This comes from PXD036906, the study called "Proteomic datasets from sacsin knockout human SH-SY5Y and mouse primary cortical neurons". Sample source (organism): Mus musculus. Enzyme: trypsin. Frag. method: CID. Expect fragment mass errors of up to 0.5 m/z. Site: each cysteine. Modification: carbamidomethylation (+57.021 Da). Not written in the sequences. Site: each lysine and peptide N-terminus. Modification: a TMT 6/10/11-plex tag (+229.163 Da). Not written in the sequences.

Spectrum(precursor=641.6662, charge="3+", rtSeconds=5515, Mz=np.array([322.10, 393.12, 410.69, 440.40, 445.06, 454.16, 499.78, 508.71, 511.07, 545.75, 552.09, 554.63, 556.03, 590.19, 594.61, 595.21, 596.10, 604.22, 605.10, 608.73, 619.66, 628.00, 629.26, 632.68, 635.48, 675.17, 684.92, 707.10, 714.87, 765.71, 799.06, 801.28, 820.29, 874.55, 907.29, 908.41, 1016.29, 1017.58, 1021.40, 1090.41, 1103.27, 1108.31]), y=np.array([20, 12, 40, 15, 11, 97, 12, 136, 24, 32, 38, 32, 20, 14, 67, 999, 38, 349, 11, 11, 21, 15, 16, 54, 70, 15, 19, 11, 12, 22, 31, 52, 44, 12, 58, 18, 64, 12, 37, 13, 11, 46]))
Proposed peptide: YSIGGLSPFSEYAFR (99%)
Mods: only the fixed ones
Formula: C88[13C]4H132N19[15N]O25
Intensity explained: 20%
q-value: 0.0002
Protein match: Receptor-type tyrosine-protein phosphatase F (Ptprf, A2A8L5)
Position in protein: 374-388
Taxon: Mus musculus
Precursor neutral mass: 1921.977 Da
Explained peaks: 454.16: b7 2+ | 508.71: y8 2+ | 552.09: y9 2+ | 619.66: b10 2+ | 801.28: b13 2+ | 820.29: b6 | 907.29: b7 | 908.41: b7 isotope | 1016.29: y8